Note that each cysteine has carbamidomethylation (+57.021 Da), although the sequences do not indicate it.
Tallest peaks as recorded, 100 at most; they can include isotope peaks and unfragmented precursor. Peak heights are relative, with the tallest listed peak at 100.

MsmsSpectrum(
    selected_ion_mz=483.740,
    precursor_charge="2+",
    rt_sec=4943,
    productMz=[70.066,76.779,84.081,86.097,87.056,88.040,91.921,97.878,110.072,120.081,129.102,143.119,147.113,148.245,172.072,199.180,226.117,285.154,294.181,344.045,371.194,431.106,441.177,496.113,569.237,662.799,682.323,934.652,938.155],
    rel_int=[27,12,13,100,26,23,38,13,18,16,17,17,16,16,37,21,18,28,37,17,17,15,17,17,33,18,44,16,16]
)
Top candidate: NGLICDFK
How sure: confident
Formula: C42H67N11O13S; Calculated mass: 965.4641 Da; Bonds covered: 5 of 7; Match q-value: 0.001; Taxon: Homo sapiens; Neutral mass: 965.465 Da; Residues whose order the peaks leave open: N1-G2, C5-D6
Annotated peaks:
ion	m/z
imm K-NH3	84.081
imm L/I	86.097
a1	87.056
imm D	88.040
imm F	120.081
y1-H2O	129.102
y1	147.113
b2	172.072
b3	285.154
y2	294.181
y4	569.237
y5	682.323

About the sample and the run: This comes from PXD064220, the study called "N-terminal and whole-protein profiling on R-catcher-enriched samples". Sample origin: Homo sapiens. Conditions of this sample: material: cell line lysate, R-catcher-enriched proteins; treatment: R-catcher pull-down (N-terminal arginylation binder); extract: whole-protein tryptic digest, high-pH RPLC fractionated; fraction: high-pH fraction 12. Protease used: trypsin. Instrument and fragmentation method: Q Exactive, HCD.